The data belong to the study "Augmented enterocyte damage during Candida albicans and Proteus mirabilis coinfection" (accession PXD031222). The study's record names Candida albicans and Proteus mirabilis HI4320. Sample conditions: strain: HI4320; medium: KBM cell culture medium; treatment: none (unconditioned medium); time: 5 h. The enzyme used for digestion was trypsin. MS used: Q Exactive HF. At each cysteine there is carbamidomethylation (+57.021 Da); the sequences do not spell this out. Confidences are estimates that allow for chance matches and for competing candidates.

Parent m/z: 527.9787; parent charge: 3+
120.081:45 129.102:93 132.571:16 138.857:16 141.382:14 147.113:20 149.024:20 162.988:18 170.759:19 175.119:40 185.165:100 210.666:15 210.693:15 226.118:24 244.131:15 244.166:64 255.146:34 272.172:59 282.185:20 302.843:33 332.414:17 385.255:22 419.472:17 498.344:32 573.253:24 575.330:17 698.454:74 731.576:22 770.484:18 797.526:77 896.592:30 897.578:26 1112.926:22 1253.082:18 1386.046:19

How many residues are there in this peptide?
14 residues in total.

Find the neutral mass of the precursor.
The neutral mass is 1580.914 Da, from (m/z − 1.00728) × 3.

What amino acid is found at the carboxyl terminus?
Arginine (R).

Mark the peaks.
175.119 -> y1, 185.165 -> a2, 244.131 -> internal DK, 255.146 -> y2-NH3, 272.172 -> y2, 385.255 -> y3, 498.344 -> y4, 698.454 -> y6, 797.526 -> y7, 896.592 -> y8

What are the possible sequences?
LVDDDKVVSLIIPR, probability 99%

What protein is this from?
DNA gyrase subunit A (gyrA, B4EZ29, Proteus mirabilis), residues 727 to 740.

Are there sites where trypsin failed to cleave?
1: after K6.

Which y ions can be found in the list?
y1, y2, y3, y4, y6, y7 and y8.